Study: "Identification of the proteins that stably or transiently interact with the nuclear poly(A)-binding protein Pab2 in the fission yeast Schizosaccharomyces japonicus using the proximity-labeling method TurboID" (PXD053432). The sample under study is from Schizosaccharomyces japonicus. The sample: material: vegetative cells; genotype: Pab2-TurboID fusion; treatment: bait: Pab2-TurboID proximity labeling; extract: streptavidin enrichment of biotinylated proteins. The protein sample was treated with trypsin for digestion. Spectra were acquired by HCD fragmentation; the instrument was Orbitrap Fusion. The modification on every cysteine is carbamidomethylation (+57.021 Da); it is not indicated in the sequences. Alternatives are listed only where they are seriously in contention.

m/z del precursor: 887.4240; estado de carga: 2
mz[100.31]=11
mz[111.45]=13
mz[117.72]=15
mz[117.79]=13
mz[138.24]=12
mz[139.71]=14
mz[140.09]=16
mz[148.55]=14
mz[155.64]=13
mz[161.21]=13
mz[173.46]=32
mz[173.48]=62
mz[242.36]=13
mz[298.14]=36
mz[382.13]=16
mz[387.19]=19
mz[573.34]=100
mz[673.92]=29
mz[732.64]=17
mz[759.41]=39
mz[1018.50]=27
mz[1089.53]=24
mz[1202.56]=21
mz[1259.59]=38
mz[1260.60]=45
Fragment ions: 298.14 -> b3-H2O; 387.19 -> b4; 573.34 -> y5; 759.41 -> y6; 1202.56 -> y10; 1259.59 -> y11
Leading candidate: DSLAQGNAEEWPVTTR
P(correct): 0.90
Share of listed intensity explained: 39%
Bonds covered: 5 of 15
Organism: Schizosaccharomyces japonicus
Measured neutral mass: 1772.833 Da